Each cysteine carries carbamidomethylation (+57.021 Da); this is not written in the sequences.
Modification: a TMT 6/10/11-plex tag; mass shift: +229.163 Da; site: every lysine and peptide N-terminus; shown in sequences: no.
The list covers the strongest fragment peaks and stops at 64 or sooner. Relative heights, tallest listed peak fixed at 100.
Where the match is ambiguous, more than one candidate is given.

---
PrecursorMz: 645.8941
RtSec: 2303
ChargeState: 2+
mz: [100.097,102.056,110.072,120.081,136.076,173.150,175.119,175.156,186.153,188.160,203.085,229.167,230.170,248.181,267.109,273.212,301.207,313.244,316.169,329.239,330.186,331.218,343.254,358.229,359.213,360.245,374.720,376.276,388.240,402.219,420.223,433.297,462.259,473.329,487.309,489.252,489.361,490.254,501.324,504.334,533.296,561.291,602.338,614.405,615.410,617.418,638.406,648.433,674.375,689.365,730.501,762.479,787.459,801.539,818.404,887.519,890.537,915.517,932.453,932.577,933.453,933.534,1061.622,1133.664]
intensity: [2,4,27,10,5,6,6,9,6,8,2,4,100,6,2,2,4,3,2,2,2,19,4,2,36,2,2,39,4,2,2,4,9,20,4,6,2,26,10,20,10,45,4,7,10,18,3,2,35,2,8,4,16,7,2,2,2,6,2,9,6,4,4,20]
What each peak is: y1 +K 376.28, y2 +Q 504.33, y3 +L 617.42, y4 +L 730.50, y5 +A 801.54, y6 +M 932.58, b1 +E 359.21, b2 +M 490.25, b3 +A 561.29, b4 +L 674.38, b5 +L 787.46, b6 +Q 915.52, y2-17 487.31, a1 331.22, a2 462.26, a3 533.30, a6 887.52, MA internal 203.09, MAL internal 316.17, imm(E) 102.06, tag ion 230.17
Proposed sequence: EMALLQK
Confidence in the match: 99%
Theoretical neutral mass: 1289.7783 Da | Backbone bonds with an ion: 6 of 6 | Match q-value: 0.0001

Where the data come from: Sample organism: Danio rerio. Recorded for this sample: material: testis; time: 21 days exposure. Proteolysis was carried out with trypsin. MS instrument: Q Exactive.